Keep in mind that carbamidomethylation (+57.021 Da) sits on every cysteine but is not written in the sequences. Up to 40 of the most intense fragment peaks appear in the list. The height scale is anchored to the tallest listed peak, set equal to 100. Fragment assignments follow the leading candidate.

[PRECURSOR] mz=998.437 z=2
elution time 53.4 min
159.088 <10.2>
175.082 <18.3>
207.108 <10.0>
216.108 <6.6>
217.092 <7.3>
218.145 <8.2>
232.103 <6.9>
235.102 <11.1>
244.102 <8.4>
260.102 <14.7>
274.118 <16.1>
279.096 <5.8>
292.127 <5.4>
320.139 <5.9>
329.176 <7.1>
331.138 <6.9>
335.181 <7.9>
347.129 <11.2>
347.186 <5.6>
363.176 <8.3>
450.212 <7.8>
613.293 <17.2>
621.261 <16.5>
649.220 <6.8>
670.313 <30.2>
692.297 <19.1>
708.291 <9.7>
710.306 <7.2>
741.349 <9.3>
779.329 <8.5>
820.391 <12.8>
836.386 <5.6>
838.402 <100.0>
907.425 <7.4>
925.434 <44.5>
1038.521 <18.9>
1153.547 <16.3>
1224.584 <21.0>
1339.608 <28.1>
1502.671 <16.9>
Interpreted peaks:
260.102 → internal GW[Oxidation]
274.118 → b3-18
279.096 → internal YD
292.127 → b3
363.176 → internal PAGH
613.293 → y5
621.261 → internal PAGHEE
670.313 → y6
741.349 → y7
820.391 → y8-18
838.402 → y8
907.425 → y9-18
925.434 → y9
1038.521 → y10
1153.547 → y11
1224.584 → y12
1339.608 → y13
1502.671 → y14
Sequence: FSGW[Oxidation]YDADLSPAGHEEAK [0.90]
Modifications: oxidation on W4; Theoretical neutral mass: 1994.8646 Da; Share of listed intensity explained: 66%; Backbone bonds with an ion: 11 of 17; Source protein: Phosphoglycerate mutase 1 (PGAM1, P18669); Taxon: Homo sapiens; Measured neutral mass: 1994.859 Da

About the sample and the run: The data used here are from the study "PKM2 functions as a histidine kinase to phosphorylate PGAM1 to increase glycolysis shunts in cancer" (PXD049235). Sample origin: Homo sapiens. Protein digestion was performed with trypsin. Acquisition details: instrument Q Exactive HF, fragmentation HCD.